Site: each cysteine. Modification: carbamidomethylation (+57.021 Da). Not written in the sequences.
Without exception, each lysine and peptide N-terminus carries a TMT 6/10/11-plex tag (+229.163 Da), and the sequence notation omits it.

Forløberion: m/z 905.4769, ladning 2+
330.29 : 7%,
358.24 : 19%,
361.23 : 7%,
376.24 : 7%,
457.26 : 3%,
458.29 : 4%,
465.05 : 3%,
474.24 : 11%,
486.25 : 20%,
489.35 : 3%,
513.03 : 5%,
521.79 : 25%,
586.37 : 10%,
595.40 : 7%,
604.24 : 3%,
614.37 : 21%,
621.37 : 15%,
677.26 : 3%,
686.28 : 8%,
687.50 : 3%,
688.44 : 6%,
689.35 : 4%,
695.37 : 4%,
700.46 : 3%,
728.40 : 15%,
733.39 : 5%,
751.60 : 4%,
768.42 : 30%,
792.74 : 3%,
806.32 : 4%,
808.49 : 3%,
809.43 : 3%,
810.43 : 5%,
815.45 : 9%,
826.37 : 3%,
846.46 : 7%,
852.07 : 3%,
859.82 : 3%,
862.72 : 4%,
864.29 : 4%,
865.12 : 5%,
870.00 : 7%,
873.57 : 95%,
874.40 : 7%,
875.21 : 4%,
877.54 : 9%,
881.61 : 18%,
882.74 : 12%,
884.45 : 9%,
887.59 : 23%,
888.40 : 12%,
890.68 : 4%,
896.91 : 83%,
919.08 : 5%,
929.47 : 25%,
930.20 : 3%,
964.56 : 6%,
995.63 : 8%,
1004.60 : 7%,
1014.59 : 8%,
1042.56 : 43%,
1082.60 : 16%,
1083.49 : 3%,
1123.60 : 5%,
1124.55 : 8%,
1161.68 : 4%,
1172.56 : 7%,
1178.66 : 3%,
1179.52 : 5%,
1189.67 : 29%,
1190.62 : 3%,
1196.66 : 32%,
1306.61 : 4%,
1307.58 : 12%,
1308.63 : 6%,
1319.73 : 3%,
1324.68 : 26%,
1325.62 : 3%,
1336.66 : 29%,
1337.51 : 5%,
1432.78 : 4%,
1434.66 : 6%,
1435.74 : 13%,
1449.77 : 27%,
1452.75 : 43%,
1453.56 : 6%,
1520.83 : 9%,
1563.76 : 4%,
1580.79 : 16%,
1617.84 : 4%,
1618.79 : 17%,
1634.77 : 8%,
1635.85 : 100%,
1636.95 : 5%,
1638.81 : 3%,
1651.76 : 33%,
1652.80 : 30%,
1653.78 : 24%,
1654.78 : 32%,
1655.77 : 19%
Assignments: y3 at 361.23, y4 at 474.24, y5 at 621.37, y6 at 768.42, y7 at 881.61, y8 at 995.63, y9 at 1082.60, y10 at 1196.66, y11 at 1324.68, y12 at 1452.75, b1 at 358.24, b2 at 486.25, b3 at 614.37, b4 at 728.40, b5 at 815.45, b6 at 929.47, b7 at 1042.56, b8 at 1189.67, b9 at 1336.66, b10 at 1449.77, b11 at 1520.83, b12 at 1635.85, y4-NH3 at 457.26, y5-NH3 at 604.24, y10-H2O at 1178.66, y10-NH3 at 1179.52, y11-H2O at 1306.61, y11-NH3 at 1307.58, y12-H2O at 1434.66, y12-NH3 at 1435.74, b8-NH3 at 1172.56, b9-NH3 at 1319.73, b10-NH3 at 1432.78, b12-H2O at 1617.84, b12-NH3 at 1618.79, a1 at 330.29, a2 at 458.29, a3 at 586.37, a4 at 700.46, a7 at 1014.59, a8 at 1161.68, precursor-H2O^2 at 896.91, y7 M+1 at 882.74, y9 M+1 at 1083.49, b8 M+1 at 1190.62, y11-NH3 M+1 at 1308.63, y11 M+1 at 1325.62, b9 M+1 at 1337.51, y12 M+1 at 1453.56, b12 M+1 at 1636.95
Best candidate: QQQNSNIFFLADR [99%]
Mods: only the fixed ones
Calculated mass: 1808.9372 Da
Intensity explained: 61%
Neutral mass: 1808.939 Da
Order taken from the database: none

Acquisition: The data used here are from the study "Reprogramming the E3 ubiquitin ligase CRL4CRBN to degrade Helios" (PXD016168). The sample was sourced from Homo sapiens. Experimental condition: run type: fraction series; strain: Jurkat; material: cells; health: T-cell acute lymphoblastic leukemia cell line; time: 4 hours; tmt channels: vehicle (DMSO) x3, ALV1 1 µM, ALV2 1 µM; fraction: 7. Digestion enzyme: trypsin. Note that the data were acquired on Orbitrap Fusion Lumos with CID fragmentation. Low-resolution MS/MS; allow 0.5 m/z on fragment masses.